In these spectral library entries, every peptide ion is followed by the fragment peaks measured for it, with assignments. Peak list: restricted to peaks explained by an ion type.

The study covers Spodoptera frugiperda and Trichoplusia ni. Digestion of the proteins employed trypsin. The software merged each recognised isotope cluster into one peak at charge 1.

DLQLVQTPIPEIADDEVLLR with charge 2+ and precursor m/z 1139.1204
175.119 11 y(1)
183.150 3 int. PI-CO
185.165 3 int. LV-CO
201.123 17 a(2)
211.145 2 int. PI
212.103 3 int. QT-H2O
213.160 3 int. LV
214.156 3 int. LQ-CO
227.103 4 int. PE
228.134 6 int. VQ
229.118 20 b(2)
230.114 5 int. QT
242.150 15 int. LQ
288.205 3 y(2)
312.194 2 int. TPI
329.183 4 a(3)
339.166 4 b(3)-H2O
341.218 7 int. QLV
355.235 3 int. LQL
357.177 78 b(3)
401.287 5 y(3)
411.226 3 int. PEIA
442.267 5 a(4)
470.262 44 b(4)
500.358 4 y(4)
541.334 3 a(5)
551.322 1 b(5)-H2O
569.331 10 b(5)
629.398 21 y(5)
744.427 23 y(6)
781.416 1 b(7)-NH3
798.436 3 b(7)
859.455 5 y(7)
930.489 8 y(8)
1043.577 9 y(9)
1269.671 58 y(11)
1479.806 100 y(13)
1580.854 24 y(14)
1690.909 2 y(15)-H2O
1691.897 10 y(15)-NH3
1708.914 11 y(15)
1807.975 7 y(16)
Estimated probability: 0.99

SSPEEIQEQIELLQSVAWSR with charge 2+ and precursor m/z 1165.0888
147.077 3 a(2)
158.092 3 y(1)-NH3
159.091 3 imm W
175.119 20 y(1)
185.092 3 int. SP
199.107 14 int. PE-CO
215.139 4 int. EI-CO
225.123 4 int. EI-H2O
227.102 47 int. PE
240.097 3 int. QE-H2O
241.081 5 int. EE-H2O
242.149 9 int. IQ
243.134 4 int. EI
244.128 5 a(3)
254.113 6 b(3)-H2O
258.107 8 int. QE
259.091 8 int. EE
262.150 25 y(2)
314.135 4 int. SPE
338.134 5 int. PEE-H2O
353.181 6 int. EIQ-H2O
356.144 100 int. PEE
371.192 8 int. EIQ
373.171 6 a(4)
383.154 4 b(4)-H2O
386.166 9 int. QEQ
401.167 5 b(4)
431.202 3 y(3)-NH3
443.177 7 int. SPEE
448.230 27 y(3)
469.229 30 int. PEEI
499.249 5 int. IQEQ
500.235 5 int. EEIQ
512.196 17 b(5)-H2O
519.267 43 y(4)
530.208 19 b(5)
597.284 17 int. PEEIQ
615.298 5 a(6)
618.336 12 y(5)
625.281 9 b(6)-H2O
643.291 7 b(6)
705.367 40 y(6)
743.352 3 a(7)
771.351 3 b(7)
815.414 3 y(7)-H2O
816.401 6 y(7)-NH3
833.424 44 y(7)
882.384 4 b(8)-H2O
900.394 6 b(8)
946.509 43 y(8)
1010.435 3 b(9)-H2O
1028.449 4 b(9)
1059.593 38 y(9)
1141.540 3 b(10)
1170.626 6 y(10)-H2O
1188.636 73 y(10)
1301.718 43 y(11)
1412.758 18 y(12)-NH3
1429.777 36 y(12)
1558.819 47 y(13)
1668.880 3 y(14)-H2O
1669.858 16 y(14)-NH3
1686.879 52 y(14)
1799.962 19 y(15)
1929.006 3 y(16)
Estimated probability: 0.99

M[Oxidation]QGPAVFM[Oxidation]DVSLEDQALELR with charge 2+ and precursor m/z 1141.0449
120.081 18 imm F
127.087 5 int. GP-CO
141.102 5 int. PA-CO
155.081 9 int. GP
169.097 17 int. PA
175.119 33 y(1)
212.103 10 b(2)-CH4SO
215.139 12 int. LE-CO
216.098 9 int. DQ-CO
226.119 29 int. GPA
243.133 5 int. LE
244.093 4 int. DQ
259.074 16 b(2)-NH3
269.125 10 b(3)-CH4SO
276.101 41 b(2)
288.203 40 y(2)
325.186 15 int. GPAV
333.124 25 b(3)
410.136 8 int. FM[Oxidation]D
417.247 18 y(3)
483.201 5 b(5)-H2O
484.184 7 b(5)-NH3
501.212 16 b(5)
509.207 7 int. VFM[Oxidation]D
530.330 10 y(4)
536.283 19 b(6)-CH4SO
572.289 11 a(6)
582.274 5 b(6)-H2O
583.256 7 b(6)-NH3
600.282 10 b(6)
601.366 12 y(5)
677.298 4 int. PAVFM[Oxidation]D
683.350 5 b(7)-CH4SO
711.417 4 y(6)-H2O
712.401 9 y(6)-NH3
729.427 59 y(6)
747.357 9 b(7)
844.456 27 y(7)
973.496 29 y(8)
1086.585 23 y(9)
1173.610 88 y(10)
1272.680 49 y(11)
1387.704 47 y(12)
1470.747 47 y(13)-CH4SO
1534.747 13 y(13)
1617.812 100 y(14)-CH4SO
1681.815 40 y(14)
1716.876 25 y(15)-CH4SO
1780.895 5 y(15)
1787.918 5 y(16)-CH4SO
1941.993 5 y(18)-CH4SO
Estimated probability: 0.99

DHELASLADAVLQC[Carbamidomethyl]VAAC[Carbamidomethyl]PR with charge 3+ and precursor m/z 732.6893
110.072 4 imm H
133.043 11 imm C(cam)
143.118 3 int. AV-CO
157.108 3 y(1)-H2O
158.092 3 y(1)-NH3
159.076 3 int. AS
171.113 4 int. AV
175.119 25 y(1)
185.165 8 int. VL-CO
187.072 13 int. AD
201.123 8 int. SL
213.161 4 int. VL
215.139 4 int. EL-CO
232.074 4 int. AC[Carbamidomethyl]
232.112 14 int. C[Carbamidomethyl]V-CO
242.150 20 int. LQ
243.134 3 int. EL
253.094 18 b(2)
255.146 31 y(2)-NH3
260.107 8 int. C[Carbamidomethyl]V
272.172 74 y(2)
289.097 4 int. QC[Carbamidomethyl]
300.156 4 int. LAD
331.144 8 int. C[Carbamidomethyl]VA
374.685 4 b(7)-H2O²⁺
382.135 25 b(3)
402.179 7 int. LQC[Carbamidomethyl]
415.177 7 y(3)-NH3
432.203 45 y(3)
467.718 3 b(9)-H2O²⁺
495.221 25 b(4)
503.240 48 y(4)
561.779 3 b(11)²⁺
566.255 37 b(5)
574.278 91 y(5)
635.277 26 b(6)-H2O
653.289 29 b(6)
673.346 54 y(6)
748.362 28 b(7)-H2O
766.375 27 b(7)
833.375 100 y(7)
837.408 32 b(8)
934.424 4 b(9)-H2O
944.411 22 y(8)-NH3
952.436 78 b(9)
954.433 3 b(18)-NH3²⁺
961.432 70 y(8)
1005.457 4 b(10)-H2O
1023.475 92 b(10)
1074.514 49 y(9)
1104.530 5 b(11)-H2O
1122.544 29 b(11)
Estimated probability: 0.99